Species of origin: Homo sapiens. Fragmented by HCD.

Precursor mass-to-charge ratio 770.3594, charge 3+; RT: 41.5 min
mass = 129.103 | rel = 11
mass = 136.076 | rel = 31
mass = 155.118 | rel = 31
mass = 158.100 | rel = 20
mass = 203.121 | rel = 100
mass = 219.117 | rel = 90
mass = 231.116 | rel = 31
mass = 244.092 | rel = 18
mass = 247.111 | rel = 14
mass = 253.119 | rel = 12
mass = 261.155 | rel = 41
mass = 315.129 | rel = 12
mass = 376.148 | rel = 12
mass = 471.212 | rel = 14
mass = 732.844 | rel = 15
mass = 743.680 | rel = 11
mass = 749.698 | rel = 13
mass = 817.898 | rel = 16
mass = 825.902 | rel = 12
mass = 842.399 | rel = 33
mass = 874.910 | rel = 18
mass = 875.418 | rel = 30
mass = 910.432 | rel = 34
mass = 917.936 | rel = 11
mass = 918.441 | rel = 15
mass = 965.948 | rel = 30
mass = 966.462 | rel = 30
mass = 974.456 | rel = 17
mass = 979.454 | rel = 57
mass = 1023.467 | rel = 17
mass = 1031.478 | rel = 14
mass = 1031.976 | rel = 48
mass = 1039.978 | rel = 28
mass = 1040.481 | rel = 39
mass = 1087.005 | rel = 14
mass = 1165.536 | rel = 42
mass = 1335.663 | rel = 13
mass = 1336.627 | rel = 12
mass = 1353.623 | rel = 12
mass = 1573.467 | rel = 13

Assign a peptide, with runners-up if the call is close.
  M[Oxidation]VDQANGIEAVWHDESHLNK	confident

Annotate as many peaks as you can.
{"y1-18": 129.103, "a2": 219.117, "int DQ": 244.092, "b2": 247.111, "y2": 261.155, "int DQA": 315.129, "y12^2": 732.844, "y14^2": 817.898, "y7": 842.399, "y15^2": 874.910, "y15^2 M+1": 875.418, "y16^2": 910.432, "y17-17^2": 965.948, "y17^2": 974.456, "y8": 979.454, "y18-17^2": 1023.467, "y18^2": 1031.976, "y9": 1165.536}

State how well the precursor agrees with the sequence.
The expected m/z is 770.3587, making the error +0.9 ppm.

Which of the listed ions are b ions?
b2.

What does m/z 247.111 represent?
That peak, m/z 247.111, is b2: the first 2 residues (MV), charge 1+.

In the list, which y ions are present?
y2, y7, y8, y9, y12, y14, y15, y16, y17 and y18.